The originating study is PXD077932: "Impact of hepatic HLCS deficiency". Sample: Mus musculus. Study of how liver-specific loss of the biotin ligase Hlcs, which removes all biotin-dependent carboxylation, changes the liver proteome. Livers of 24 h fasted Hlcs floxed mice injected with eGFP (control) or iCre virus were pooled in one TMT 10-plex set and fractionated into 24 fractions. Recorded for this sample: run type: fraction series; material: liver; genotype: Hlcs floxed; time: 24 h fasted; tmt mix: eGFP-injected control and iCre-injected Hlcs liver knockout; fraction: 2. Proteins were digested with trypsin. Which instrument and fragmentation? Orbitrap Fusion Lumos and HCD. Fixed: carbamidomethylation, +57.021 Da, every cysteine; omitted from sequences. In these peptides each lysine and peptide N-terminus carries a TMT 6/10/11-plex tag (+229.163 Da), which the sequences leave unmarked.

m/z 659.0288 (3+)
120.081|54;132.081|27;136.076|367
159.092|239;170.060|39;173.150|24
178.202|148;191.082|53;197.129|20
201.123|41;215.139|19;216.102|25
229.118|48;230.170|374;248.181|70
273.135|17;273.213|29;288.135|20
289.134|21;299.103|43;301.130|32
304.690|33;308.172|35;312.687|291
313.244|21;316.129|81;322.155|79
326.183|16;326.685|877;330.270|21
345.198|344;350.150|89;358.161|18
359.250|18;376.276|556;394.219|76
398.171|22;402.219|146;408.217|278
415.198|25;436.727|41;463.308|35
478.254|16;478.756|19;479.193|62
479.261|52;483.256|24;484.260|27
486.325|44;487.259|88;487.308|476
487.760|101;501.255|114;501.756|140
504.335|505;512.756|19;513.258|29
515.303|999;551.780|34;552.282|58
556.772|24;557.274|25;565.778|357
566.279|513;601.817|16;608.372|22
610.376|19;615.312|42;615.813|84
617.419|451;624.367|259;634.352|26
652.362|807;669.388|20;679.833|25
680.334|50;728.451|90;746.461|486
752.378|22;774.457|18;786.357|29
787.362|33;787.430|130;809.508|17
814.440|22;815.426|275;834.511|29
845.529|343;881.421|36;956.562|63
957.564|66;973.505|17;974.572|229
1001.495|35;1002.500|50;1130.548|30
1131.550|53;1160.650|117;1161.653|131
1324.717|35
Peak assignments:
| m/z | ion |
|---|---|
| 376.276 | y_1 |
| 504.335 | y_2 |
| 617.419 | y_3 |
| 746.461 | y_4 |
| 845.529 | y_5 |
| 974.572 | y_6 |
| 1160.650 | y_7 |
| 787.430 | y_10²⁺ |
| 345.198 | b_1 |
| 402.219 | b_2 |
| 515.303 | b_3 |
| 652.362 | b_4 |
| 326.685 | b_4²⁺ |
| 815.426 | b_5 |
| 408.217 | b_5²⁺ |
| 501.255 | b_6²⁺ |
| 1130.548 | b_7 |
| 565.778 | b_7²⁺ |
| 615.312 | b_8²⁺ |
| 679.833 | b_9²⁺ |
| 359.250 | y_1-NH3 |
| 486.325 | y_2-H2O |
| 728.451 | y_4-H2O |
| 956.562 | y_6-H2O |
| 634.352 | b_4-H2O |
| 556.772 | b_7-H2O²⁺ |
| 487.308 | a_3 |
| 624.367 | a_4 |
| 201.123 | internal EV-CO |
| 229.118 | internal EV |
| 273.135 | internal HY-CO |
| 288.135 | internal WE-CO |
| 301.130 | internal HY |
| 308.172 | internal GIH |
| 316.129 | internal WE |
| 322.155 | internal YW-CO |
| 350.150 | internal YW |
| 358.161 | internal EVE |
| 415.198 | internal WEV |
| 479.193 | internal YWE |
| 136.076 | imm(Y) |
| 159.092 | imm(W) |
| 230.170 | cleaved tag |
| 501.756 | b_6²⁺+i |
| 557.274 | b_7-H2O²⁺+i |
| 957.564 | y_6-H2O+i |
| 1161.653 | y_7+i |
Rank 1: N(+0.98)GIHYWEVELQK (confidence 99%)
Chemical formula: C86[13C]8H141N19[15N]2O25; Precursor mass error: +1.5 ppm; Intensity explained: 79%; Bond coverage: 11 of 11; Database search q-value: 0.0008; Protein: E3 ubiquitin/ISG15 ligase TRIM25 (Trim25, Q61510); Protein's organism: Mus musculus; Order not shown by the fragments: none